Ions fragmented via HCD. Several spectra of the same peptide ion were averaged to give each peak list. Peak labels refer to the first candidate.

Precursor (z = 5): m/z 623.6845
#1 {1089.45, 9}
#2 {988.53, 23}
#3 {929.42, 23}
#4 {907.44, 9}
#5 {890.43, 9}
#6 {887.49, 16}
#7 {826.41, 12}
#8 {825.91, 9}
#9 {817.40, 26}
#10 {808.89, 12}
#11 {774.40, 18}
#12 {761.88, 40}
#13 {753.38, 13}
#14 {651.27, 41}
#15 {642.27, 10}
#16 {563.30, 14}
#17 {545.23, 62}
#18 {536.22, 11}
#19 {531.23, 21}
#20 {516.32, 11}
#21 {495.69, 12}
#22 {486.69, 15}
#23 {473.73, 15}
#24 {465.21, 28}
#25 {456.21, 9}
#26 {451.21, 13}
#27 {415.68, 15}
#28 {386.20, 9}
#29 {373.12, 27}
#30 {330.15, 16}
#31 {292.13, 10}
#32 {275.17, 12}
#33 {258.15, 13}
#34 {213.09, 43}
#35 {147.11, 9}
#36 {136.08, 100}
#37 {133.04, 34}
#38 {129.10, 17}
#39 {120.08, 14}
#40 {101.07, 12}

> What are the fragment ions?
y1 (147.11) | y2 (275.17) | y4 (516.32) | y6 (774.40) | y7 (887.49) | y8 (988.53) | y9(2+) (563.30) | y12(2+) (761.88) | y13(2+) (825.91) | y14(2+) (907.44) | b5 (642.27) | b7(2+) (415.68) | b8 (929.42) | b8(2+) (465.21) | b9 (1089.45) | b9(2+) (545.23) | b11(2+) (651.27) | y1-H2O (129.10) | y2-NH3 (258.15) | y3-NH3 (386.20) | y12-NH3(2+) (753.38) | y13-NH3(2+) (817.40) | b8-H2O(2+) (456.21) | b9-H2O(2+) (536.22) | int PD (213.09) | int YQ (292.13) | int C[Carbamidomethyl]PD (373.12) | immonium Q (101.07) | immonium F (120.08) | immonium C(cam) (133.04) | immonium Y (136.08) | y13(2+) 13C (826.41)

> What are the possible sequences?
#1 SKC[Carbamidomethyl]HESTVC[Carbamidomethyl]PDYQSYFHTIEELQQK | 0.99

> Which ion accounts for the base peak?
m/z 136.08 is immonium Y: the immonium ion of tyrosine.

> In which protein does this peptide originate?
Keratin, type I cuticular Ha8 (KRT38, O76015), residues 140 to 164.

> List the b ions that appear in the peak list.
b5, b7, b8, b9 and b11.

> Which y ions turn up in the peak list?
y1, y2, y4, y6, y7, y8, y9, y12, y13 and y14.